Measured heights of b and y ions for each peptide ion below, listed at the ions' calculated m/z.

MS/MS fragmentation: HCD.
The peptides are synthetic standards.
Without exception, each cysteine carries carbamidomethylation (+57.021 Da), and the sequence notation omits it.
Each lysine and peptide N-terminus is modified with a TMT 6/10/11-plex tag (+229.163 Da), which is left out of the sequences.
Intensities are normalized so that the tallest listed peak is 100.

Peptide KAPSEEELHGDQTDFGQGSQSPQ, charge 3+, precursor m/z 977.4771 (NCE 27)
(147.0764 6) "y1"
(244.1292 100) "y2"
(331.1612 24) "y3"
(459.2198 2) "y4"
(546.2518 1) "y5"
(587.4281 2) "b1"
(603.2733 4) "y6"
(615.3425 2) "b7²⁺"
(658.4652 2) "b2"
(671.8846 3) "b8²⁺"
(731.3318 1) "y7"
(740.4140 7) "b9²⁺"
(768.9247 1) "b10²⁺"
(788.3533 4) "y8"
(826.4382 5) "b11²⁺"
(935.4218 3) "y9"
(940.9913 4) "b13²⁺"
(998.5048 14) "b14²⁺"
(1072.0391 9) "b15²⁺"
(1100.5498 4) "b16²⁺"
(1164.5791 11) "b17²⁺"
(1193.0898 4) "b18²⁺"
(1236.6058 4) "b19²⁺"
(1300.6351 11) "b20²⁺"
(1342.7618 1) "b8"
(1344.1511 19) "b21²⁺"

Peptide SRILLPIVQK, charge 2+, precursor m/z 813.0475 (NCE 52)
(317.2022 66) "b1"
(376.2757 53) "y1"
(406.7814 6) "b5²⁺"
(473.3033 100) "b2"
(504.3343 25) "y2"
(586.3874 22) "b3"
(603.4027 19) "y3"
(699.4715 22) "b4"
(812.5555 9) "b5"
(813.5396 9) "y5"

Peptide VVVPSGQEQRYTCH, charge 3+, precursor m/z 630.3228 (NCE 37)
(156.0768 100) "y1"
(316.1074 10) "y2"
(329.2386 24) "b1"
(417.1551 2) "y3"
(428.3070 45) "b2"
(432.6927 3) "y6²⁺"
(497.2140 2) "y7²⁺"
(527.3754 72) "b3"
(580.2184 2) "y4"
(589.7540 3) "y9²⁺"
(655.3749 8) "b10²⁺"
(681.7964 8) "y11²⁺"
(711.4603 4) "b5"
(736.3195 3) "y5"
(736.9066 5) "b11²⁺"
(768.4817 4) "b6"
(787.4304 10) "b12²⁺"
(864.3781 6) "y6"
(867.4457 10) "b13²⁺"
(896.5403 2) "b7"
(993.4207 6) "y7"
(1025.5829 2) "b8"
(1178.5007 3) "y9"
(1265.5327 3) "y10"
(1362.5856 8) "y11"

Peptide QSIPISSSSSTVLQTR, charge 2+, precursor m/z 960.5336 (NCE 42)
(175.1190 20) "y1"
(276.1666 7) "y2"
(358.2288 65) "b1"
(404.2252 6) "y3"
(445.2608 100) "b2"
(517.3093 5) "y4"
(558.3448 34) "b3"
(616.3777 4) "y5"
(655.3976 2) "b4"
(717.4254 3) "y6"
(768.4817 5) "b5"
(804.4574 3) "y7"
(855.5137 1) "b6"
(891.4894 3) "y8"
(978.5214 3) "y9"
(1065.5535 3) "y10"
(1152.5854 5) "y11"
(1203.6418 1) "b10"
(1265.6696 2) "y12"
(1362.7223 18) "y13"
(1475.8064 1) "y14"
(1562.8384 2) "y15"

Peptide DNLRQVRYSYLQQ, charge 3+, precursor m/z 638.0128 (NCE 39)
(147.0764 100) "y1"
(275.1350 7) "y2"
(345.1971 100) "b1"
(364.7163 54) "b4²⁺"
(388.2191 2) "y3"
(428.7455 20) "b5²⁺"
(459.2401 46) "b2"
(478.2798 29) "b6²⁺"
(556.3303 20) "b7²⁺"
(572.3242 29) "b3"
(637.8620 10) "b8²⁺"
(670.8571 12) "y10²⁺"
(681.3780 24) "b9²⁺"
(727.3992 15) "y11²⁺"
(762.9097 49) "b10²⁺"
(784.4206 44) "y12²⁺"
(819.4517 37) "b11²⁺"
(883.4810 12) "b12²⁺"
(1056.5472 7) "y8"
(1184.6058 7) "y9"

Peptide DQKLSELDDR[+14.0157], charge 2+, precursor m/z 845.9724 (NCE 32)
(189.1346 55) "y1"
(304.1616 100) "y2"
(345.1971 10) "b1"
(419.1885 3) "y3"
(473.2557 3) "b2"
(515.8185 1) "b5²⁺"
(532.2725 6) "y4"
(580.3398 3) "b6²⁺"
(609.8482 2) "y8²⁺"
(673.8775 27) "y9²⁺"
(694.3953 4) "b8²⁺"
(748.3472 4) "y6"
(751.9088 14) "b9²⁺"
(861.4312 3) "y7"
(943.5977 5) "b4"
(1030.6298 2) "b5"
(1159.6724 6) "b6"
(1346.7477 4) "y9"
(1387.7833 32) "b8"
(1502.8103 13) "b9"